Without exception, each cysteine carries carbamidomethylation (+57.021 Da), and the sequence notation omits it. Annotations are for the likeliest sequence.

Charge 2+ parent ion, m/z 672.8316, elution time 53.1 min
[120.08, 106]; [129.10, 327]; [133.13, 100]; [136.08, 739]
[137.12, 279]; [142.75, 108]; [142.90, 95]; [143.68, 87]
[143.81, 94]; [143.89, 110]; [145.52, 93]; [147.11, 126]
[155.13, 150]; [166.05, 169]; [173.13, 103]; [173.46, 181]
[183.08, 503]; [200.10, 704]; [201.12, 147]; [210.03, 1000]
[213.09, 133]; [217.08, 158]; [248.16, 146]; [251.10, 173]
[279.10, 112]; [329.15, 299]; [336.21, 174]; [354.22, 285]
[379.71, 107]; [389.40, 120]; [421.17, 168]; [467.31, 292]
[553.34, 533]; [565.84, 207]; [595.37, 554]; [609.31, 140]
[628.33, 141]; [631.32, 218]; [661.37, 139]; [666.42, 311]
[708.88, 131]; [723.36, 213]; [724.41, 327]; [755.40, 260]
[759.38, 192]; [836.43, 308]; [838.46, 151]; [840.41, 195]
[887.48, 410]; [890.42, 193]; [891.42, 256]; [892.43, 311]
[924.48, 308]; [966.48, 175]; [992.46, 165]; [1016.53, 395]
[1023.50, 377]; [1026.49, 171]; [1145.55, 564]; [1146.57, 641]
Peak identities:
155.13 → y_1 +K(+8)
354.22 → y_3 +QA
467.31 → y_4 +I
595.37 → y_5 +Q
724.41 → y_6 +E
887.48 → y_7 +Y
1016.53 → y_8 +E
1145.55 → y_9 +E
200.10 → b_2 +AQ
329.15 → b_3 +E
137.12 → y_1-H2O
336.21 → y_3-H2O
183.08 → b_2-NH3
421.17 → int. YEQ
136.08 → imm. Y
ID: AQEEYEQIQAK(+8), very strong, 99%
Modifications: a heavy SILAC label on K11
Mass error: +2.8 ppm
Intensity explained: 38%
Bonds covered: 8 of 10
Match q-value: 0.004
Source protein: Thyroid transcription factor 1-associated protein 26 (CCDC59, Q9P031)
Taxon: Homo sapiens
Precursor neutral mass: 1343.649 Da
Order taken from the database: A1-Q2, Q9-A10

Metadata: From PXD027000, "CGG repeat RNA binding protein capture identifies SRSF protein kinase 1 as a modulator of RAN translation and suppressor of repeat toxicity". Sample origin: Homo sapiens. Sample details: strain: HEK293T; material: cells; extract: FLAG pull-down of PP7-tagged RNA. Enzymatic digestion was performed using trypsin. Instrument used: Orbitrap Fusion. Fragmentation used: HCD.